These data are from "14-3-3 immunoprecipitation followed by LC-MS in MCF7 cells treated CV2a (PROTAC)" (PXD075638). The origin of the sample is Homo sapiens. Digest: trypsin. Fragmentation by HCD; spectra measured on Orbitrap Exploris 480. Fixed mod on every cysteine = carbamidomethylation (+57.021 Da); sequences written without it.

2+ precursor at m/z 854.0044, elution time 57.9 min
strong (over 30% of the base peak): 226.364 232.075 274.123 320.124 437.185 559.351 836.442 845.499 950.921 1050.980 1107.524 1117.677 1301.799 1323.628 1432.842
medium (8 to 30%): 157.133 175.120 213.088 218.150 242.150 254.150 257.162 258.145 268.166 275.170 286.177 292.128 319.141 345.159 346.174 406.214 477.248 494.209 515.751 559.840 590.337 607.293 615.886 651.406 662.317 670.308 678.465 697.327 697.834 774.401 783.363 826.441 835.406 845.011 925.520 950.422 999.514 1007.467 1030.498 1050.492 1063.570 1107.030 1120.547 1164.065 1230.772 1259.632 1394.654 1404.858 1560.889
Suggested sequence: RPVVILGPVADIAMQK - 90%
Mods: none | Monoisotopic mass: 1705.9913 Da | Bond coverage: 6 of 15 | Protein: Tight junction protein ZO-3 (TJP3, O95049) | Organism: Homo sapiens | Residues whose order the peaks leave open: R1-L6, G7-D11
Matched peaks:
* 254.15 = int(GPV)
* 257.16 = y2-H2O
* 258.15 = y2-NH3
* 268.17 = int(LGP)
* 275.17 = y2
* 406.21 = y3
* 477.25 = y4
* 559.35 = b11++
* 590.34 = y5
* 615.89 = b12++
* 651.41 = b13++
* 678.47 = b6
* 845.01 = precursor-H2O++
* 845.50 = precursor-NH3++
* 1117.68 = b11
* 1230.77 = b12
* 1301.80 = b13
* 1432.84 = b14
* 1560.89 = b15